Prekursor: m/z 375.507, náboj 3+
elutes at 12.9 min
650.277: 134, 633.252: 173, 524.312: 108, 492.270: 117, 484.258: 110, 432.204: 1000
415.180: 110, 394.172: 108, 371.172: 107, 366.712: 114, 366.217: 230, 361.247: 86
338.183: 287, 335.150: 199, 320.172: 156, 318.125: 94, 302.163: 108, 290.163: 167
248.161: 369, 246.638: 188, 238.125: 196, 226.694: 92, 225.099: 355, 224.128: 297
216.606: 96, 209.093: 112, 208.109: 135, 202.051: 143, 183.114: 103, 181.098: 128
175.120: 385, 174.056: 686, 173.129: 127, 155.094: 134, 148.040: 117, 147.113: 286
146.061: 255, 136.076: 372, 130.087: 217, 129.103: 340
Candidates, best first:
1. HSIHW[+31.9898]PC[+57.0215]R: 0.90
Modified residues: dioxidation on W5 and carbamidomethylation on C7 | Chemical formula: C48H69N17O13S | Monoisotopic mass: 1123.4981 Da | Matched intensity: 39% | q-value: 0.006 | Protein: X-ray repair cross-complementing protein 5 (XRCC5, P13010) | Residues: 243-250 | Stretches of unproven order: H1-S2
Marked peaks: 175.120: y1 | 216.606: y3^2 | 225.099: b2 | 238.125: b4^2 | 318.125: y2-17 | 320.172: b3-18 | 335.150: y2 | 338.183: b3 | 394.172: y5^2 | 415.180: y3-17 | 432.204: y3 | 633.252: y4-17 | 650.277: y4

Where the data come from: Material from Homo sapiens was analysed. The study asks how G-quadruplex structures in core promoter DNA influence transcription by identifying nuclear proteins that bind a biotin-labeled G4-forming core promoter DNA. Pull-downs with HEK293T nuclear extract were done with or without the G4-stabilizing ligand TMPyP4 (20 µM). Recorded for this sample: strain: HEK293T; material: nuclear extract; extract: pull-down with biotinylated G4-containing core promoter DNA; treatment: vehicle (DMSO). The protease used was trypsin. For these measurements the instrument was Orbitrap Exploris 480 and fragmentation was done by HCD.